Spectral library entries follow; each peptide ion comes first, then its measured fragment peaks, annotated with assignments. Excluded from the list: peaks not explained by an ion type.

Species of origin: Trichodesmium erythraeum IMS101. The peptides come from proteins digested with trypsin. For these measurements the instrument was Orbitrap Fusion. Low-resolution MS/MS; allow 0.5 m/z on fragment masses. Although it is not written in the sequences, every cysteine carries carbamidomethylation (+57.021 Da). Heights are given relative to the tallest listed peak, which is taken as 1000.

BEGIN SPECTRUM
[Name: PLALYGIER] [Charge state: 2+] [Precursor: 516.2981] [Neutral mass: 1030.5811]
Peak m/z, I(rel), ion
136.1, 126, imm. Y
175.1, 271, y(1)
183.2, 482, a(2)
211.1, 192, b(2)
254.2, 52, a(3)
282.2, 253, b(3)
287.1, 69, y(2)-NH3
304.1, 62, y(2)
395.2, 51, b(4)
400.2, 75, y(3)-NH3
417.1, 72, y(3)
457.1, 230, y(4)-NH3
474.2, 204, y(4)
620.3, 82, y(5)-NH3
637.3, 416, y(5)
638.3, 133, y(5) isotope
750.4, 427, y(6)
751.3, 166, y(6) isotope
804.4, 100, y(7)-NH3
821.4, 1000, y(7)
934.5, 286, y(8)
935.5, 188, y(8) isotope
END SPECTRUM
Posterior probability: 0.99

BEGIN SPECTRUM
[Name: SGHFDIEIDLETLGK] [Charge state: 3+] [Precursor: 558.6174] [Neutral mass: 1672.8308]
Peak m/z, I(rel), ion
159.1, 519, y(3) 2+
204.1, 365, y(2)
215.1, 163, b(4) 2+
282.1, 373, b(3)
317.2, 297, y(3)
418.2, 396, y(4)
429.1, 389, b(4)
441.2, 173, b(8)-H2O 2+
544.2, 990, b(5)
545.2, 345, b(5) isotope
547.3, 541, y(5)
657.2, 502, b(6)
658.2, 232, b(6) isotope
660.4, 577, y(6)
758.4, 257, y(7)-NH3 or a(7)
775.4, 1000, y(7)
776.4, 269, y(7) isotope
786.3, 939, b(7)
787.3, 434, b(7) isotope
888.3, 302, y(8)
END SPECTRUM
Posterior probability: 0.99